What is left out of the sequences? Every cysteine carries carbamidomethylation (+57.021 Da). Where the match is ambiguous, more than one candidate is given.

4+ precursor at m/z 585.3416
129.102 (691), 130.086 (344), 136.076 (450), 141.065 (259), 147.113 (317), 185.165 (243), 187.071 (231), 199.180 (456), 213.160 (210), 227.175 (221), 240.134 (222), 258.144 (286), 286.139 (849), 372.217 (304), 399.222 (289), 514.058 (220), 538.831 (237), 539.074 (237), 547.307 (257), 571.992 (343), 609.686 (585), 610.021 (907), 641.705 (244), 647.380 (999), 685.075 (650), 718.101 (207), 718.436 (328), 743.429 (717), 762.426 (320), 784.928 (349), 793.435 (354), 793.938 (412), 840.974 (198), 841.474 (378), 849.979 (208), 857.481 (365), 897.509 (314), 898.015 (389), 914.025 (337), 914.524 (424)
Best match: ADVLLLKEALRLERENSLQK (90%)
Elemental formula: C102H180N30O32 | Monoisotopic mass: 2337.3380 Da | From protein: Uncharacterized protein C8orf74 (C8orf74, Q6P047) | Species: Homo sapiens | Precursor neutral mass: 2337.337 Da
Peak annotations: 147.113 -> y(1), 793.435 -> y(13)++, 857.481 -> y(14)++, 571.992 -> y(14)+++, 914.025 -> y(15)++, 609.686 -> y(15)+++, 647.380 -> y(16)+++, 685.075 -> y(17)+++, 514.058 -> y(17)++++, 718.101 -> y(18)+++, 187.071 -> b(2), 286.139 -> b(3), 399.222 -> b(4), 129.102 -> y(1)-H2O, 130.086 -> y(1)-NH3, 784.928 -> y(13)-NH3++, 258.144 -> a(3), 185.165 -> int. VL-CO, 199.180 -> int. LL-CO, 213.160 -> int. VL, 227.175 -> int. LL, 610.021 -> y(15)+++ isotope, 718.436 -> y(18)+++ isotope, 793.938 -> y(13)++ isotope, 914.524 -> y(15)++ isotope

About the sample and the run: Derived from Homo sapiens. Protein digestion was performed with trypsin. Dissociation method: HCD.